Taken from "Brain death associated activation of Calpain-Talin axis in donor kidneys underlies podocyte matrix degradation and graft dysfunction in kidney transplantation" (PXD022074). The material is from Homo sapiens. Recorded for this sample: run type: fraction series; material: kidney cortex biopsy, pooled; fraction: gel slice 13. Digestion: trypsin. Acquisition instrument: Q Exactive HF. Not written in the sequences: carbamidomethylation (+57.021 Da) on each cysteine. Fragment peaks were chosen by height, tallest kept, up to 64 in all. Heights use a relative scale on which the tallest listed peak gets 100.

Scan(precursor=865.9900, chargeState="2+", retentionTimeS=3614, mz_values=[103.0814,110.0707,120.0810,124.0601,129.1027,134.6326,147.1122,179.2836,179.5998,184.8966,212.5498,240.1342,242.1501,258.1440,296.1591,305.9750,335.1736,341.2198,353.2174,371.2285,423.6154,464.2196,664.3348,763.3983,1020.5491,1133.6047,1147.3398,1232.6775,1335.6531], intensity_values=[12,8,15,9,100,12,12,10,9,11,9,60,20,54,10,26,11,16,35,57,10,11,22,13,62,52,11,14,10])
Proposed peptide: EKIQVLGSLVSLEMGK
How sure: 99%
Alternative assignments: nothing close
Modifications: none | Calculated monoisotopic mass: 1729.9648 Da | Intensity explained: 77% | From protein: Alpha-aminoadipic semialdehyde dehydrogenase (ALDH7A1, P49419) | Order not shown by the fragments: E1-K2, G7-L9, S11-L12, M14-G15
Identified fragments: 147.1122: y1 +K, 335.1736: y3 +MG, 464.2196: y4 +E, 664.3348: y6 +SL, 763.3983: y7 +V, 1020.5491: y10 +GSL, 1133.6047: y11 +L, 1232.6775: y12 +V, 258.1440: b2 +EK, 371.2285: b3 +I, 129.1027: y1-18, 240.1342: b2-18, 353.2174: b3-18, 242.1501: int IQ, 341.2198: int IQV